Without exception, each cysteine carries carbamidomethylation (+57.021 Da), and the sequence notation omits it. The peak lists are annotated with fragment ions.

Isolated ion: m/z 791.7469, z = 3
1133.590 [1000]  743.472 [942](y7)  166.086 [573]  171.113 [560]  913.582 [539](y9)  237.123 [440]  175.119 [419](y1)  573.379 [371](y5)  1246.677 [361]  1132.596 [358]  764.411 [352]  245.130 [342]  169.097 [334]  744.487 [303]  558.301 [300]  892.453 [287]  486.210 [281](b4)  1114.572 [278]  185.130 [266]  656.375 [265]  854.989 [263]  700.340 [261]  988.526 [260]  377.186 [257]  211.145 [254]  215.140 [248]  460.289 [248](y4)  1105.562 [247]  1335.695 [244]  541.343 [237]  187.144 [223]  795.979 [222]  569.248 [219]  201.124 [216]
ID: (pyro)-QLTCISNNAGVDGFGLGLLLATR
Confidence: 0.90
Elemental formula: C103H169N29O33S; Precursor mass error: +1.3 ppm; Explained intensity: 23%; Bonds covered: 6 of 22; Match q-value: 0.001; Species: Cupriavidus metallidurans; Observed mass: 2372.219 Da; Residues the ladder does not order: Q1-C4, I5-F14, G15-L16, G17-L18, L20-T22

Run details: Origin (species): Cupriavidus metallidurans CH34. The sample: medium: Tris-buffered mineral salt medium with sodium gluconate. Enzymatic digestion was performed using trypsin. Acquired on Orbitrap Exploris 480 with HCD.